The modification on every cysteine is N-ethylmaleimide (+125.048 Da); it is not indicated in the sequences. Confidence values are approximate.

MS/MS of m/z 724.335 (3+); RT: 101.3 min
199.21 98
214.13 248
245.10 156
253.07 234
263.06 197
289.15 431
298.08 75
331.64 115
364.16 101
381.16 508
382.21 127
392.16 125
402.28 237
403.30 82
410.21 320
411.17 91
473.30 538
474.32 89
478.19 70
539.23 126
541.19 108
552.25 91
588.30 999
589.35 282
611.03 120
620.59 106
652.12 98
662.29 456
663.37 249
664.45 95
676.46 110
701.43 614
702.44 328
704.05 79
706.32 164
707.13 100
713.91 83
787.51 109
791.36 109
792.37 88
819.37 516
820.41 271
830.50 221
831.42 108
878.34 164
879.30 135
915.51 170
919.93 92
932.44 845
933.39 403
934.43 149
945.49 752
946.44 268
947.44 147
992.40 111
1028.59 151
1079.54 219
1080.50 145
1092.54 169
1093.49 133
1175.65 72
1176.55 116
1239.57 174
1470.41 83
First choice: DHQPCIIFM(+15.99)DEIDAIGGR, 99%
Modifications: oxidation on M9
Chemical formula: C93H143N25O31S2
Theoretical neutral mass: 2169.9823 Da
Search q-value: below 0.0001
From protein: 26S proteasome regulatory subunit 10B (PSMC6, P62333)
Annotated peaks: 214.13 y2-H2O, 253.07 b2, 289.15 y3, 364.16 b3-NH3, 381.16 b3, 382.21 b3+i, 402.28 y4, 403.30 y4+i, 410.21 b6^2, 473.30 y5, 474.32 y5+i, 478.19 b4, 588.30 y6, 589.35 y6+i, 620.59 y11^2, 662.29 b10-H2O^2, 701.43 y7, 702.44 y7+i, 706.32 b5, 791.36 a6, 819.37 b6, 820.41 b6+i, 830.50 y8, 831.42 y8+i, 915.51 b7-NH3, 932.44 b7, 933.39 b7+i, 945.49 y9, 946.44 y9+i, 1028.59 y17^2, 1079.54 b8, 1080.50 b8+i, 1092.54 y10, 1093.49 y10+i, 1239.57 y11

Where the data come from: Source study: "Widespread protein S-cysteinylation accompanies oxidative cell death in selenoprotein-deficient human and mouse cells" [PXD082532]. Organisms in this study: Homo sapiens and Mus musculus. Conditions of this sample: extract: in-gel tryptic digest. Digest: trypsin. Instrument = Orbitrap Fusion Lumos; fragmentation = HCD. Fragments were measured at unit resolution, so match them within 0.5 m/z.